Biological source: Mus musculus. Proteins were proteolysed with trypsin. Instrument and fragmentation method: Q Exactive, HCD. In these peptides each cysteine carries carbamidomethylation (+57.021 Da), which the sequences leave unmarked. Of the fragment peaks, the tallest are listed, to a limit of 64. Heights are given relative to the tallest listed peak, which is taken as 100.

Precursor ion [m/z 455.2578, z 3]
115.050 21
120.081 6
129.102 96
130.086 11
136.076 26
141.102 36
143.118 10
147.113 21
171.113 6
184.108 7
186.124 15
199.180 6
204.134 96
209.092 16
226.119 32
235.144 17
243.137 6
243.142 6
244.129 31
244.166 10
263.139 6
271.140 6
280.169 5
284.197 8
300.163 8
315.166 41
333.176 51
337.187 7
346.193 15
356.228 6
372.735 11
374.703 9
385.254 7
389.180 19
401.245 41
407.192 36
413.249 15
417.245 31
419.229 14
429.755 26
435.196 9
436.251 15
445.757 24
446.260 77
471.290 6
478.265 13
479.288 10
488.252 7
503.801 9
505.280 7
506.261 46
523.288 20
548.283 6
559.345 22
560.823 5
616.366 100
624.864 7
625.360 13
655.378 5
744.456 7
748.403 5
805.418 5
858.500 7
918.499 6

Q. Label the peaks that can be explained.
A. y1 (147.113), y2 (204.134), y3 (333.176), y4 (446.260), y5 (559.345), y6 (616.366), y7 (858.500), y7++ (429.755), y8++ (479.288), y9++ (560.823), y10++ (624.864), b2 (244.129), b3 (407.192), b4 (506.261), b5 (748.403), b5++ (374.703), b6 (805.418), b7 (918.499), y1-H2O (129.102), y1-NH3 (130.086), y2-H2O (186.124), y3-H2O (315.166), b2-H2O (226.119), b3-H2O (389.180), b4-H2O (488.252), a4 (478.265), int GL-CO (143.118), int GL (171.113), int YV-CO (235.144), int YV (263.139), int GLI (284.197), int K[GG]GL (413.249), int YVK[GG] (505.280), immonium Y (136.076)

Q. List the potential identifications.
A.
  DKYVK[GG]GLIEGK [99%]

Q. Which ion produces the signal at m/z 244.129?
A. m/z: 244.129 | Ion: b2 | Description: the first 2 residues (DK), charge 1+

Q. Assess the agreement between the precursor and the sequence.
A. That is an error of +0.6 ppm, since the calculated m/z is 455.2575.